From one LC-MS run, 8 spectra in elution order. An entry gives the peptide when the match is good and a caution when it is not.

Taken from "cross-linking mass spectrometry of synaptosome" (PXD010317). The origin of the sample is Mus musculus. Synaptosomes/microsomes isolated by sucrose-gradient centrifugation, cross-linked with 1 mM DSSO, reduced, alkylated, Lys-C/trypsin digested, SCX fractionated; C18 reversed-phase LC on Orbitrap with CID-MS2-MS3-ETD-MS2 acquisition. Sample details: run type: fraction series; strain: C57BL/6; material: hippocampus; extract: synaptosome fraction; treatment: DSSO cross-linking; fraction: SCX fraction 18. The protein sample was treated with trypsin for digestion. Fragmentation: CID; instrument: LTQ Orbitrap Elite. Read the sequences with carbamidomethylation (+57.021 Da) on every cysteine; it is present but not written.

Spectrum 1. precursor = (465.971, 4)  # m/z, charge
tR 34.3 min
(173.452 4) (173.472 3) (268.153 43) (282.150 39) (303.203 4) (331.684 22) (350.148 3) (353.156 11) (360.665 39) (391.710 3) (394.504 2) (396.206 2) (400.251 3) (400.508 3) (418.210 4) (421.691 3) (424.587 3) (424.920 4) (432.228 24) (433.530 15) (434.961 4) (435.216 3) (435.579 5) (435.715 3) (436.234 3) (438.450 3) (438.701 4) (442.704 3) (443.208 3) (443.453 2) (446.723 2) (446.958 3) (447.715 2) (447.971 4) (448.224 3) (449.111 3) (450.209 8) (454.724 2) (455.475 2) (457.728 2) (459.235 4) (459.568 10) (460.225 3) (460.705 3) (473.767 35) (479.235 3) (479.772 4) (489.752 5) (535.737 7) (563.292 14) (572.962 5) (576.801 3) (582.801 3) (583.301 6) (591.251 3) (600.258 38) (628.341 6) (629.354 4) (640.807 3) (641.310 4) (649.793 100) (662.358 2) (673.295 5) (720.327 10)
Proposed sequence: HTNPIVEN[+0.9840]GQTHPCQK - 55%
Ion assignments: 282.150 b_5^2+, 331.684 b_6^2+, 353.156 b_3, 396.206 b_7^2+, 400.508 y_10^3+, 433.530 y_11^3+, 450.209 b_4, 535.737 y_9^2+, 563.292 b_5, 591.251 y_10-H2O^2+, 600.258 y_10^2+, 649.793 y_11^2+, 662.358 b_6

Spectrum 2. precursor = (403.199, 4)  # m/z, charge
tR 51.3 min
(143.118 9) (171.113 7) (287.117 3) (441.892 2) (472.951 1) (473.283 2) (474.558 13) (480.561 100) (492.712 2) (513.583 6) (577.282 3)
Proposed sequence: AVGRLEAVSHTSDMH - 65%
Ion assignments: 143.118 a_2, 171.113 b_2, 287.117 y_2, 441.892 b_13^3+, 480.561 y_13^3+, 492.712 y_9^2+, 513.583 y_14^3+

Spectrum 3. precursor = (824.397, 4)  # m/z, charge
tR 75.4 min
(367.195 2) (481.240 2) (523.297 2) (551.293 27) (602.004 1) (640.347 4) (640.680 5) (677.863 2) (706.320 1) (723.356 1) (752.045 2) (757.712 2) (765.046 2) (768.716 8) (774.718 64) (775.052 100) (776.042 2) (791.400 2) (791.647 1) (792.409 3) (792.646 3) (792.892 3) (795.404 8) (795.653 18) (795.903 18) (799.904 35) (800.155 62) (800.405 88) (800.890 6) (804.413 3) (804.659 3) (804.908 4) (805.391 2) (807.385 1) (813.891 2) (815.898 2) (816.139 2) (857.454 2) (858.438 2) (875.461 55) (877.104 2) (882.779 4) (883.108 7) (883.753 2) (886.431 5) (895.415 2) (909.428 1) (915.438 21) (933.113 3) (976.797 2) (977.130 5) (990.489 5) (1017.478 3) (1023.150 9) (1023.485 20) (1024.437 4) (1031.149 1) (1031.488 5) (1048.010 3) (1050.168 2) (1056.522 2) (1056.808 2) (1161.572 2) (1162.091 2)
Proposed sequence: ARPPEPRPPSTPAPPVRDSCSS[+79.9663]PPSLNYGK - 70%; else ARPPEPRPPSTPAPPVRDSCS[+79.9663]SPPSLNYGK - 5%; else ARPPEPRPPSTPAPPVRDS[+79.9663]CSSPPSLNYGK - 5%
Ion assignments under the best match: 367.195 y_3, 481.240 y_4, 523.297 a_5, 551.293 b_5, 602.004 b_17^3+, 640.347 b_18^3+, 640.680 b_18^3+ isotope, 677.863 b_13^2+, 799.904 prec-H3PO4^4+, 800.155 prec-H3PO4^4+ isotope, 800.405 prec-H3PO4^4+ 2nd isotope, 807.385 b_22^3+, 857.454 y_8-H2O, 858.438 y_8-NH3, 875.461 y_8, 915.438 y_25^3+, 976.797 b_27^3+, 977.130 b_27^3+ isotope, 1023.150 y_28^3+, 1023.485 y_28^3+ isotope, 1031.149 b_28^3+, 1031.488 b_28^3+ isotope, 1050.168 b_29^3+, 1056.522 y_20-H3PO4^2+, 1161.572 b_22-H3PO4^2+

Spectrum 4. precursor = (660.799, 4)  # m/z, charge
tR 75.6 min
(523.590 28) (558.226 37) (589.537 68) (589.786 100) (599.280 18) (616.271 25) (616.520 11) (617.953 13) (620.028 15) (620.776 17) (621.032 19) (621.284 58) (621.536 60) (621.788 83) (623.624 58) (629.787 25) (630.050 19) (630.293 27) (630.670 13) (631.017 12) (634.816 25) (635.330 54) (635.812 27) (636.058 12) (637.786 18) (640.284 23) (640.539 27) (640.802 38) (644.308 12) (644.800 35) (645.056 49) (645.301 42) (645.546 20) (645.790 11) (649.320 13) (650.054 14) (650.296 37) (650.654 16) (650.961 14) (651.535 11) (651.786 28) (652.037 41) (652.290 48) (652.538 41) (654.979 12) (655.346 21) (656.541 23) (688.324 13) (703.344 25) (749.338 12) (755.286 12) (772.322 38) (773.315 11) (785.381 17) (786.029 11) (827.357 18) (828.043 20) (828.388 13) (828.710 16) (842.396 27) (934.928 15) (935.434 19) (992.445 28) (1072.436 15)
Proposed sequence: [+43.0058]-RDNEVDGQDYHFVVSREQM[+15.9949]EK - 35%
Ion assignments: 523.590 y_12^3+, 558.226 b_4, 623.624 y_15^3+, 634.816 y_10^2+, 644.800 prec-CH4SO^4+, 645.056 prec-CH4SO^4+ isotope, 645.301 prec-CH4SO^4+ 2nd isotope, 645.546 prec-CH4SO^4+ 3rd isotope, 656.541 prec-NH3^4+, 703.344 y_11^2+, 755.286 b_6-NH3, 772.322 b_6, 842.396 y_13^2+, 934.928 y_15^2+, 935.434 y_15^2+ isotope, 992.445 y_16^2+, 1072.436 b_9

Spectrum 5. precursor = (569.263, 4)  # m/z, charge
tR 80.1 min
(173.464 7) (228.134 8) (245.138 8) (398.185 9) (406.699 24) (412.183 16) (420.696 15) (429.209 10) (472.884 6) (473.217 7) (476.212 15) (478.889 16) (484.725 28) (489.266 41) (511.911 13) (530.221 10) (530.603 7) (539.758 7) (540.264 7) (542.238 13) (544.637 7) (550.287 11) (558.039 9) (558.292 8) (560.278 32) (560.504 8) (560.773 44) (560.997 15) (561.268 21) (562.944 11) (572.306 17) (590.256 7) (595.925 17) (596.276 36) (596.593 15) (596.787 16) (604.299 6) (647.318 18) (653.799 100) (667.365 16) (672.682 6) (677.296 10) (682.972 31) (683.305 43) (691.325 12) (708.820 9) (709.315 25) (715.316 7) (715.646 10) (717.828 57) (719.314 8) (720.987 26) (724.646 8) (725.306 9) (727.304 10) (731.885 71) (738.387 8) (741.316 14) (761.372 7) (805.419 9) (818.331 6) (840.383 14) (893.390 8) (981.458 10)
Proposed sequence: LNMHMNVQN[+0.9840]GKWESDPSGTK - 90%
Protein: Amyloid-beta precursor protein (App, P12023)
Species: Mus musculus
Ion assignments: 228.134 b_2, 245.138 y_5^2+, 412.183 b_7-NH3^2+, 420.696 b_7^2+, 429.209 internal QN[+0.9840]GK, 473.217 internal MNVQ, 476.212 b_8-NH3^2+, 478.889 y_13^3+, 484.725 b_8^2+, 489.266 y_5, 511.911 y_14^3+, 542.238 b_9^2+, 595.925 b_15^3+, 604.299 y_6, 653.799 y_12^2+, 682.972 y_18^3+, 683.305 y_18^3+ isotope, 691.325 y_7, 708.820 y_13-H2O^2+, 709.315 y_13-NH3^2+, 717.828 y_13^2+, 720.987 y_19^3+, 741.316 b_6, 840.383 b_7, 893.390 b_15^2+

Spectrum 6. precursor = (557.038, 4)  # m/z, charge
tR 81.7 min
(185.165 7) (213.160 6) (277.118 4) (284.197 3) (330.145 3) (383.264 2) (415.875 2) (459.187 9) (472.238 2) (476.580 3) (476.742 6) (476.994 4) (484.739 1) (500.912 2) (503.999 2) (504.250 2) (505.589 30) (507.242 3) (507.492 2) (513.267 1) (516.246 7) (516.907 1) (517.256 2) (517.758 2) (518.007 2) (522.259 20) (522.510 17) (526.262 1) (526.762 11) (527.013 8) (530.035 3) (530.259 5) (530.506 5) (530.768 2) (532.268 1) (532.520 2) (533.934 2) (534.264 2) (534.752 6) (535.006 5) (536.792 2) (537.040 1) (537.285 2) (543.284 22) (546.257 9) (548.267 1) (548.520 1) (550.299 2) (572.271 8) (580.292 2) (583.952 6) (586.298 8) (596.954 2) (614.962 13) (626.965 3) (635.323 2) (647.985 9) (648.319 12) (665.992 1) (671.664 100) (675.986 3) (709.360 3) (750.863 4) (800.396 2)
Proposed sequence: VIAVNEVGSSHPS[+27.9949]LPSERYR - 15%; else VIAVNEVGSSHPSLPS[+27.9949]ERYR - 15%
Ion assignments under the best match: 185.165 a_2, 213.160 b_2, 284.197 b_3, 383.264 b_4, 500.912 y_13^3+, 503.999 y_18^4+, 504.250 y_18^4+ isotope, 532.268 y_19^4+, 532.520 y_19^4+ isotope, 533.934 y_14^3+, 534.264 y_14^3+ isotope, 614.962 y_16^3+, 635.323 y_10^2+, 647.985 y_17^3+, 648.319 y_17^3+ isotope, 671.664 y_18^3+, 709.360 y_19^3+, 750.863 y_13^2+, 800.396 y_14^2+

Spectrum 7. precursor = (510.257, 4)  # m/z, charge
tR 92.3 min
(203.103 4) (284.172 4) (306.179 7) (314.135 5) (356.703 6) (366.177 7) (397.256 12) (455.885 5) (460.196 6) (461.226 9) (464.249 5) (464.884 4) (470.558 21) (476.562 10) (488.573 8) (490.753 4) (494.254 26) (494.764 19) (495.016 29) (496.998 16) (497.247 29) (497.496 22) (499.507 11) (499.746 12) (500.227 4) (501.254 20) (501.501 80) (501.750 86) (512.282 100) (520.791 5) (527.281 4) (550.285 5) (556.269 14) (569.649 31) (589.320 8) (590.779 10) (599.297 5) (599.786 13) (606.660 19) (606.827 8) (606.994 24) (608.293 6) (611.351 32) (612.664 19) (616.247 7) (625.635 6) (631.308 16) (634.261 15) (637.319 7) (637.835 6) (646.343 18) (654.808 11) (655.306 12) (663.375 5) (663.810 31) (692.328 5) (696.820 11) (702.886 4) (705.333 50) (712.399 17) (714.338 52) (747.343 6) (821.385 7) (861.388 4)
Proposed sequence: [+43.0058]-RMESSINHISQTVDIHK - 65%
Ion assignments: 284.172 y_2, 306.179 y_5^2+, 356.703 y_6^2+, 366.177 internal DIH, 397.256 y_3, 460.196 b_3, 464.249 y_8^2+, 476.562 b_12^3+, 512.282 y_4, 520.791 y_9^2+, 556.269 b_9^2+, 589.320 y_10^2+, 590.779 b_10-H2O^2+, 599.786 b_10^2+, 611.351 y_5, 616.247 b_5-H2O, 631.308 b_16^3+, 634.261 b_5, 646.343 y_11^2+, 654.808 b_11-H2O^2+, 655.306 b_11-NH3^2+, 663.810 b_11^2+, 702.886 y_12^2+, 705.333 b_12-H2O^2+, 712.399 y_6, 714.338 b_12^2+, 747.343 b_6, 821.385 b_14^2+, 861.388 b_7

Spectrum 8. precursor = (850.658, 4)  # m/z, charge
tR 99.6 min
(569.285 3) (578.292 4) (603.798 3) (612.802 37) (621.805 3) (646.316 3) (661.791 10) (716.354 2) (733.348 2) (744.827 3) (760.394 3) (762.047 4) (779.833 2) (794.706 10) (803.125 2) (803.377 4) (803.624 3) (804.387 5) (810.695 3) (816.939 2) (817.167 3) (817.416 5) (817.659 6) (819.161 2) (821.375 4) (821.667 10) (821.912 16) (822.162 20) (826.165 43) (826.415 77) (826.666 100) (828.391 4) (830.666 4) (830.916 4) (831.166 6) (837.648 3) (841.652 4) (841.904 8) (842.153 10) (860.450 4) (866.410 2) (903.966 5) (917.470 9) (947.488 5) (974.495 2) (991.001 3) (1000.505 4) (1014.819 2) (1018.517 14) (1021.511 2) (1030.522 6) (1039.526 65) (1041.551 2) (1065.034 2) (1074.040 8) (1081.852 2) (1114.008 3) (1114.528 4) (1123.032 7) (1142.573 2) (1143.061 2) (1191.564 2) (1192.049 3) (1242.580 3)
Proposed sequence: RMAMGVSALTHS[+79.9663]PSSSSISSVSSVASSVGGRPSR - 90%
Protein: CAP-Gly domain-containing linker protein 2 (Clip2, Q9Z0H8)
Species: Mus musculus
Ion assignments: 569.285 b_11-H2O^2+, 578.292 b_11^2+, 612.802 b_12-H3PO4^2+, 646.316 b_6, 661.791 b_12^2+, 733.348 b_7, 744.827 b_14-H2O^2+, 760.394 y_16^2+, 794.706 y_24^3+, 804.387 b_8, 816.939 y_17^2+, 826.165 prec-H3PO4^4+, 826.415 prec-H3PO4^4+ isotope, 826.666 prec-H3PO4^4+ 2nd isotope, 828.391 y_25^3+, 860.450 y_18^2+, 903.966 y_19^2+, 917.470 b_9, 947.488 y_20^2+, 991.001 y_21^2+, 1000.505 b_10-H2O, 1018.517 b_10, 1030.522 y_22-H2O^2+, 1039.526 y_22^2+, 1074.040 y_23-H3PO4^2+, 1081.852 y_33^3+, 1123.032 y_23^2+, 1191.564 y_24^2+